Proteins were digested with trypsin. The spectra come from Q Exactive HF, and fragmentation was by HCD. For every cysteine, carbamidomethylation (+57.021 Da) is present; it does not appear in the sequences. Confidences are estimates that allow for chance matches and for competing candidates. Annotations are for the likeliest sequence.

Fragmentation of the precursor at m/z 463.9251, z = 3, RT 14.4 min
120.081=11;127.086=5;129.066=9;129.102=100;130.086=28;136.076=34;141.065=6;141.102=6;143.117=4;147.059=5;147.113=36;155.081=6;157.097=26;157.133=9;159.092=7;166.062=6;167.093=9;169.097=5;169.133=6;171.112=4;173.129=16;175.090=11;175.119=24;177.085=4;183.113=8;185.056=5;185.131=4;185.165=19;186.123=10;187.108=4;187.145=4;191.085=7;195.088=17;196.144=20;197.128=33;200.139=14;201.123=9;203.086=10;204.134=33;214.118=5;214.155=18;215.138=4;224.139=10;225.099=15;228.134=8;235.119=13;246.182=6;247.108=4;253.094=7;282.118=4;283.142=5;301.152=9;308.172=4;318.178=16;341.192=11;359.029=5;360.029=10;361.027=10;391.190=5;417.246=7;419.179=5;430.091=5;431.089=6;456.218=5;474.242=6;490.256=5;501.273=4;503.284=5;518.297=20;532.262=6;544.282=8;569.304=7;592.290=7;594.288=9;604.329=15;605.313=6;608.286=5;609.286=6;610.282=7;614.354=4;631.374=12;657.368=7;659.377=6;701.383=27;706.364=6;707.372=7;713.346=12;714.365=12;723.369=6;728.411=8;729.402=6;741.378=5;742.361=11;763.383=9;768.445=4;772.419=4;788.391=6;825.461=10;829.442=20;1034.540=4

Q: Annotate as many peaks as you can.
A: 147.113 (y1), 204.134 (y2), 318.178 (y3), 417.246 (y4), 518.297 (y5), 631.374 (y6), 768.445 (y7), 825.461 (y8), 129.102 (y1-H2O), 130.086 (y1-NH3), 186.123 (y2-H2O), 187.108 (y2-NH3), 301.152 (y3-NH3), 501.273 (y5-NH3), 614.354 (y6-NH3), 224.139 (b2-H2O), 604.329 (b6-H2O), 605.313 (b6-NH3), 741.378 (b7-H2O), 742.361 (b7-NH3), 214.155 (a2), 282.118 (int SHG), 308.172 (int GHI), 419.179 (int SHGH)

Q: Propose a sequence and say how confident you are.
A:
1. QLVSHGHITVNGK | 0.99

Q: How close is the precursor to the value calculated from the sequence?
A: Calculated m/z 463.9248 implies an error of +0.7 ppm.

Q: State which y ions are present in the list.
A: y1, y2, y3, y4, y5, y6, y7 and y8.